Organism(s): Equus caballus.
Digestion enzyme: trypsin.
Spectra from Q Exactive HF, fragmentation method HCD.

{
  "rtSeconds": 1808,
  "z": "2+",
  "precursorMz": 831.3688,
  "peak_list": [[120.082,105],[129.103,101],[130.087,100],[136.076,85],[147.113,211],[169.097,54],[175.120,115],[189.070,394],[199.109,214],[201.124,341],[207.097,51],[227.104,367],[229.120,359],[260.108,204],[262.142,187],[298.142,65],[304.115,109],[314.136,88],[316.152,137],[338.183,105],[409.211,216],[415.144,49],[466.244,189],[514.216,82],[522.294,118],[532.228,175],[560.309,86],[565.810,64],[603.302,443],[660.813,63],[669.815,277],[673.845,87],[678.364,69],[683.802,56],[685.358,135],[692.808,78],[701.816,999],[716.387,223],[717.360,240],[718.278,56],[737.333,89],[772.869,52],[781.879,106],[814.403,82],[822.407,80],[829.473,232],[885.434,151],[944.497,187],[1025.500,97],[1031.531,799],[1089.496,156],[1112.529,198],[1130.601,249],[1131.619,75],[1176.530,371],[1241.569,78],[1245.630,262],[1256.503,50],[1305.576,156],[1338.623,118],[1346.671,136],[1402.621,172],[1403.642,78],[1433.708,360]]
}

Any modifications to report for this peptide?
Yes; oxidation on M8.

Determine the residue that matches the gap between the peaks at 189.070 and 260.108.
Gap of 71.038 observed, consistent with residue mass 71.037 for alanine (A).

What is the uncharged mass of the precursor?
1660.723 Da, found by subtracting 1.00728 from the m/z and multiplying the difference by 2.

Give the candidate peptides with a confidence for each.
MGAPESGM(ox)AEYLFDK
Estimated confidence: 99%
Competing matches: none in contention

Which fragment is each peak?
m/z 147.113: y1
m/z 262.142: y2
m/z 409.211: y3
m/z 522.294: y4
m/z 685.358: y5
m/z 814.403: y6
m/z 885.434: y7
m/z 1089.496: y9
m/z 1176.530: y10
m/z 1305.576: y11
m/z 1402.621: y12
m/z 701.816: y12++
m/z 737.333: y13++
m/z 189.070: b2
m/z 260.108: b3
m/z 129.103: y1-H2O
m/z 130.087: y1-NH3
m/z 1025.500: y9-CH4SO
m/z 1112.529: y10-CH4SO
m/z 1241.569: y11-CH4SO
m/z 1338.623: y12-CH4SO
m/z 669.815: y12-CH4SO++
m/z 692.808: y12-H2O++
m/z 298.142: internal APE
m/z 314.136: internal PES
m/z 120.082: F immonium
m/z 136.076: Y immonium

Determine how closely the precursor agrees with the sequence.
By calculation the m/z is 831.3629, which means an error of +7.1 ppm.